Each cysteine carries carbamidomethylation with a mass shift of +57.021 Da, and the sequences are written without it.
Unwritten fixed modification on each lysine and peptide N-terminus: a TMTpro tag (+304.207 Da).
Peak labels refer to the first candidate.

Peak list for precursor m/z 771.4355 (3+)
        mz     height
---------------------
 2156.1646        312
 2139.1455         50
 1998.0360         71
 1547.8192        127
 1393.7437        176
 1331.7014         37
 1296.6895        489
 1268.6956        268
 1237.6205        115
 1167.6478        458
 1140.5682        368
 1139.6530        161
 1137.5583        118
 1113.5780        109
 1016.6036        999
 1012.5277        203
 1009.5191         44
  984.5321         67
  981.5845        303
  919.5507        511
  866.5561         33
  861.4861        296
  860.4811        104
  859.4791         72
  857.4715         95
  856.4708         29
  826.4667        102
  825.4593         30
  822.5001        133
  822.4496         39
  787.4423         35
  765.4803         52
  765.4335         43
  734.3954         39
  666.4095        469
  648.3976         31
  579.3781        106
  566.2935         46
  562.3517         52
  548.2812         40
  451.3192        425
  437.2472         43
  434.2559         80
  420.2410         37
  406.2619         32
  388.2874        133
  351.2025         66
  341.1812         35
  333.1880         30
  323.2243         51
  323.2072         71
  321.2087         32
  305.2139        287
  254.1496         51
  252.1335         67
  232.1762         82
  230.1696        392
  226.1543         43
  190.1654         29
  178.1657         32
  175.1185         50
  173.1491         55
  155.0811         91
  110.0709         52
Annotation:
451.3192: y(1) +K
579.3781: y(2) +Q
666.4095: y(3) +S
765.4803: y(4) +V
822.5001: y(5) +G
919.5507: y(6) +P
1016.6036: y(7) +P
1331.7014: y(10) +GEE
434.2559: b(1) +E
866.5561: b(2) +K
981.5845: b(3) +D
1167.6478: b(5) +GE
1296.6895: b(6) +E
1393.7437: b(7) +P
1547.8192: b(9) +PG
562.3517: y(2)-NH3
648.3976: y(3)-H2O
406.2619: a(1)
1139.6530: a(5)
1268.6956: a(6)
765.4335: p-H2O 3+
155.0811: internal PG
252.1335: internal PPG
254.1496: internal PGV
341.1812: internal PGVS
351.2025: internal PPGV
566.2935: internal PPGVSQ
734.3954: internal KDGE
305.2139: whole tag
Candidate: EKDGEEPPGVSQK (prob. 99%)
Modifications: only the fixed ones; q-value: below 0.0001; Protein's organism: Mus musculus; Precursor neutral mass: 2311.285 Da; Stretches of unproven order: G4-E5

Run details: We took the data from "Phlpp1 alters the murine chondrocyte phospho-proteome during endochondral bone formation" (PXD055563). Origin (species): Mus musculus. Recorded for this sample: material: chondrocytes; extract: total protein (unenriched); fraction: 09. The proteins were cleaved with trypsin. The peptides were measured on Orbitrap Fusion Lumos.